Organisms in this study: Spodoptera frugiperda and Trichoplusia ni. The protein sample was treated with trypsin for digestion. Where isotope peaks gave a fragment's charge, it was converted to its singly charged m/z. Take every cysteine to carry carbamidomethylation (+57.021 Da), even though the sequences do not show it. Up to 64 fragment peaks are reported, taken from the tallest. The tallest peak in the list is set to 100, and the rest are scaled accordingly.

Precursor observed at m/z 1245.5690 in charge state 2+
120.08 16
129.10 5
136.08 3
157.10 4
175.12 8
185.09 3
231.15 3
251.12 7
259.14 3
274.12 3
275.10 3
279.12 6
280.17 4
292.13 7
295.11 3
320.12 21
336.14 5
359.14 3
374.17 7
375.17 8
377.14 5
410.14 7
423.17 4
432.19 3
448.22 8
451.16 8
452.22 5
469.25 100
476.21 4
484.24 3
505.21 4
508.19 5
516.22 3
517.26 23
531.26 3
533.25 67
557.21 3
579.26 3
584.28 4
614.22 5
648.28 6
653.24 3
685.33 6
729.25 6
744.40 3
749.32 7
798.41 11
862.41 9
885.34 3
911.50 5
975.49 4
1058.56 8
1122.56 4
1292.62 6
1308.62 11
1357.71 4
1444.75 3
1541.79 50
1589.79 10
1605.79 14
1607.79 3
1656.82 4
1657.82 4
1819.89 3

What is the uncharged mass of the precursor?
Result 2489.123 Da; calc: (m/z − 1.00728) × 2.

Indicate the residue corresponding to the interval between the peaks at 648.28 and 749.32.
The difference is 101.04, which corresponds to threonine (T), residue mass 101.05.

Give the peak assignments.
175.12 (y1 +R) | 533.25 (y4 +PNM[+15.9949]) | 648.28 (y5 +D) | 749.32 (y6 +T) | 862.41 (y7 +L) | 975.49 (y8 +I) | 1122.56 (y9 +F) | 1308.62 (y11 +GE) | 1605.79 (y14 +PSI) | 157.10 (b2 +GV) | 476.21 (b5 +N[+0.9840]GF) | 885.34 (b8 +MYD) | 469.25 (y4-CH4SO) | 516.22 (y4-NH3) | 584.28 (y5-CH4SO) | 685.33 (y6-CH4SO) | 798.41 (y7-CH4SO) | 1058.56 (y9-CH4SO) | 1357.71 (y12-CH4SO) | 1444.75 (y13-CH4SO) | 1541.79 (y14-CH4SO) | 1656.82 (y15-CH4SO) | 1819.89 (y16-CH4SO) | 129.10 (a2) | 448.22 (a5) | 320.12 (internal N[+0.9840]GF) | 359.14 (internal PNM[+15.9949]) | 410.14 (internal MYD) | 451.16 (internal N[+0.9840]GFM) | 484.24 (internal PSIGE) | 557.21 (internal FMYD) | 120.08 (F immonium) | 136.08 (Y immonium) | 1657.82 (y15-CH4SO 13C)

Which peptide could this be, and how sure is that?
{"GVN[+0.9840]GFMYDPSIGEFILTDPNM[+15.9949]R": 0.95}

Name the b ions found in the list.
b2, b5 and b8.

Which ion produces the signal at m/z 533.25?
m/z 533.25 is identified as y4, representing the last 4 residues (PNMR), charge 1+.

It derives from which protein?
Fructose-1,6-bisphosphatase isozyme 2 (LOC118274180, A0A9R0DBS7, Spodoptera frugiperda), residues 185 to 206 (shared; other genes: 2).